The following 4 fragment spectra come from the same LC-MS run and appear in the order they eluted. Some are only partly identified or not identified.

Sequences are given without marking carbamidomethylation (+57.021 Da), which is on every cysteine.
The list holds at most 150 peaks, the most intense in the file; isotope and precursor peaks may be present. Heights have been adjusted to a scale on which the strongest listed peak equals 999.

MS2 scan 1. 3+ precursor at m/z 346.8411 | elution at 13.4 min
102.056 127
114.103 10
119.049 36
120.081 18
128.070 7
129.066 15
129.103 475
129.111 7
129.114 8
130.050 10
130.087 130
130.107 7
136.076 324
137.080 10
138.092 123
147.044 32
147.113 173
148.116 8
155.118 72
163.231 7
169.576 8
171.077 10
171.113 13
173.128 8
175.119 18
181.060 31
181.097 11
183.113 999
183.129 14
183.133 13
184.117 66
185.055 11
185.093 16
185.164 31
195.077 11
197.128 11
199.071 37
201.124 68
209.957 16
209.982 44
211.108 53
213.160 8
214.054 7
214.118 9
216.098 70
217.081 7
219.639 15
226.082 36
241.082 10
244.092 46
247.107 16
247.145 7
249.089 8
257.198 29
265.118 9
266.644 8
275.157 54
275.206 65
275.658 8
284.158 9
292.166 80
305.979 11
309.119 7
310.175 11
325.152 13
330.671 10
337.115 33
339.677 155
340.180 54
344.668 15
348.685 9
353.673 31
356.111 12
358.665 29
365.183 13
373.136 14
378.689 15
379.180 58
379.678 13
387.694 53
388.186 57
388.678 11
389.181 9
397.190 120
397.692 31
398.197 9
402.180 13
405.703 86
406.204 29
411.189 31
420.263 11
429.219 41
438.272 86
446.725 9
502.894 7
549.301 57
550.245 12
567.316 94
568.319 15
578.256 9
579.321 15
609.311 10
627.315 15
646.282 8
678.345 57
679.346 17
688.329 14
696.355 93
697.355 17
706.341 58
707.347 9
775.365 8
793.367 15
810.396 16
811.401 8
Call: EVNEEYKK - 98%
Precursor mass error: -1.4 ppm
Cleavages seen: 6 of 7
Taxon: Clostridioides difficile
Peak assignments: 102.06 = a1 | 129.10 = y1-18 | 130.09 = y1-17 | 136.08 = immonium Y | 137.08 = immonium Y iso1 | 147.11 = y1 | 148.12 = y1 iso1 | 201.12 = a2 | 211.11 = b2-18 | 219.64 = y3(2+) | 257.20 = y2-18 | 275.16 = y4-18(2+) | 275.21 = y2 | 275.66 = y4-18(2+) iso1 | 284.16 = y4(2+) | 325.15 = b3-18 | 339.68 = y5-18(2+) | 340.18 = y5-18(2+) iso1 | 348.69 = y5(2+) | 373.14 = internal-NEE | 397.19 = y6-17(2+) | 397.69 = y6-17(2+) iso1 | 398.20 = y6-17(2+) iso2 | 405.70 = y6(2+) | 406.20 = y6(2+) iso1 | 420.26 = y3-18 | 438.27 = y3 | 446.73 = y7-17(2+) | 549.30 = y4-18 | 567.32 = y4 | 568.32 = y4 iso1 | 678.35 = y5-18 | 679.35 = y5-18 iso1 | 696.36 = y5 | 697.36 = y5 iso1 | 793.37 = y6-17 | 810.40 = y6 | 811.40 = y6 iso1

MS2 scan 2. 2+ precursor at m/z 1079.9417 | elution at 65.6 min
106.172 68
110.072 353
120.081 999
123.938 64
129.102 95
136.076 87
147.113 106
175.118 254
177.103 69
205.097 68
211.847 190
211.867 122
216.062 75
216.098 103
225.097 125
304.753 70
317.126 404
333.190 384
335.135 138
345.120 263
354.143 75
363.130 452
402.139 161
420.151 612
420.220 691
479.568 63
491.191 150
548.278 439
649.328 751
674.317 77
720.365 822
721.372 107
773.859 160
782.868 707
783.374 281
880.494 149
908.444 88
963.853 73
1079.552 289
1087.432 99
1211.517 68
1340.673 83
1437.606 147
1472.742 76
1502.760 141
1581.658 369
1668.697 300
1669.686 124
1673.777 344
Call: no reliable match

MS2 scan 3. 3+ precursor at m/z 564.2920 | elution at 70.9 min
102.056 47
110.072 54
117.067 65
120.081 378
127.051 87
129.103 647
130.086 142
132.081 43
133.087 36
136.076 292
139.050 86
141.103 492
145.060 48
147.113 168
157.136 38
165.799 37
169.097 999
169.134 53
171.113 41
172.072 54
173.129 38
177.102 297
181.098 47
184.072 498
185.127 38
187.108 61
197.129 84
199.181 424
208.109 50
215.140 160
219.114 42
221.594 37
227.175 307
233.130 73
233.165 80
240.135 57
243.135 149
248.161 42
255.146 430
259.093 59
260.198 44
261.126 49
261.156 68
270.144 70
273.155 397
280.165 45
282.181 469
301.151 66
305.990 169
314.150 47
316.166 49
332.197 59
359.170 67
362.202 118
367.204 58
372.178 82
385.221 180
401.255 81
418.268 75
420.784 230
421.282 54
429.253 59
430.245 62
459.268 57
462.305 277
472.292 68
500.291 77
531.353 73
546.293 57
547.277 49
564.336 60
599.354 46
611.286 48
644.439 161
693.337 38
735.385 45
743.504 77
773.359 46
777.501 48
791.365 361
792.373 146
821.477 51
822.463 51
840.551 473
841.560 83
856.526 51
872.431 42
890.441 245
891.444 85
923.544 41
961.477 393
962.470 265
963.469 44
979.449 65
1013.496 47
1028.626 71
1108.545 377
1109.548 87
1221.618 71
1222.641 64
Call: unidentified

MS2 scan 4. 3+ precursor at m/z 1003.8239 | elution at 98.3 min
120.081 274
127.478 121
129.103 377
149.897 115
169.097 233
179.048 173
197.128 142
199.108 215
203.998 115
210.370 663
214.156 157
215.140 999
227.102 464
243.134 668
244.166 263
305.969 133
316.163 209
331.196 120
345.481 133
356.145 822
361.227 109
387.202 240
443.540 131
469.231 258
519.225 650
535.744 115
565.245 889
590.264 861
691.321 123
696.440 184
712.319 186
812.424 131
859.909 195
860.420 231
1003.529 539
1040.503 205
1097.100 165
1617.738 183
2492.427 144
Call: not identified

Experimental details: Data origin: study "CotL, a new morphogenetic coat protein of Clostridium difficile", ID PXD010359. This sample is of Clostridioides difficile 630 origin. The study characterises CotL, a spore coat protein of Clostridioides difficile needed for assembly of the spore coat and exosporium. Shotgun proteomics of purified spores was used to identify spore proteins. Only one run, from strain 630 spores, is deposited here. Conditions of this sample: strain: 630; material: spores; extract: total spore proteins, urea 8 M. Cleavage enzyme: trypsin. Peptides were fragmented with HCD and the spectra were recorded on Q Exactive HF.